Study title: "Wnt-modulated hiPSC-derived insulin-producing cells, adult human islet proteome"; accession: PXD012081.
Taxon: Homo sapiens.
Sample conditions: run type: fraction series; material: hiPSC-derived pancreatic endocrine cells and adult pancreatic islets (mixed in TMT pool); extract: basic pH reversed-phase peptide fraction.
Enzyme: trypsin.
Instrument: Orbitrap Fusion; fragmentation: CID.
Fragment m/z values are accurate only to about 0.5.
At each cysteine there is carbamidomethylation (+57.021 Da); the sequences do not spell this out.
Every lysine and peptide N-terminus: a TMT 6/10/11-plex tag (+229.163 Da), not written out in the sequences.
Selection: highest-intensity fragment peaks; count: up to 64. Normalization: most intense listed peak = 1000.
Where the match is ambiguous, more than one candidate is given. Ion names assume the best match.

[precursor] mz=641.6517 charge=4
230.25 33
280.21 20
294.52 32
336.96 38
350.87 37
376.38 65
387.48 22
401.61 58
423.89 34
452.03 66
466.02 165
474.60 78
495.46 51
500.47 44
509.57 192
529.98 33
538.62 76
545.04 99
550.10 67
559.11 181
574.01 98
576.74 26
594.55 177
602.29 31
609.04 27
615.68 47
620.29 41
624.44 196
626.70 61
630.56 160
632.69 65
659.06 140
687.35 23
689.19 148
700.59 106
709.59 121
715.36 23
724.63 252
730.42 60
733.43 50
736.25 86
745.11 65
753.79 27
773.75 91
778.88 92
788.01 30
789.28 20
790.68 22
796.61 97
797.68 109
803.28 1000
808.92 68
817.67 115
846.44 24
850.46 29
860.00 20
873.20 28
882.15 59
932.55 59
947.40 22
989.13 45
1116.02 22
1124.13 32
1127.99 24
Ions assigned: 376.38 = y1 +K; 733.43 = y2 +K; 574.01 = y6^2+; 624.44 = y7^2+ +T; 689.19 = y8^2+ +E; 724.63 = y9^2+ +A; 817.67 = y11^2+ +SV; 882.15 = y12^2+ +E; 932.55 = y13^2+ +T; 989.13 = y14^2+ +I; 700.59 = b2 +KI; 466.02 = b4^2+ +TE; 509.57 = b5^2+ +S; 559.11 = b6^2+ +V; 594.55 = b7^2+ +A; 659.06 = b8^2+ +E; 709.59 = b9^2+ +T; 745.11 = b10^2+ +A; 773.75 = y10^2+ or a3
Best match: KITESVAETAQTIKK
Chance of being right: 0.99
Modified residues: only the fixed ones | Precursor error: +0.4 ppm | Explained intensity: 43% | Bonds covered: 12 of 14 | From protein: Synapse-associated protein 1 (SYAP1, Q96A49) | Residues: 71-85 | Species: Homo sapiens | Precursor neutral mass: 2562.578 Da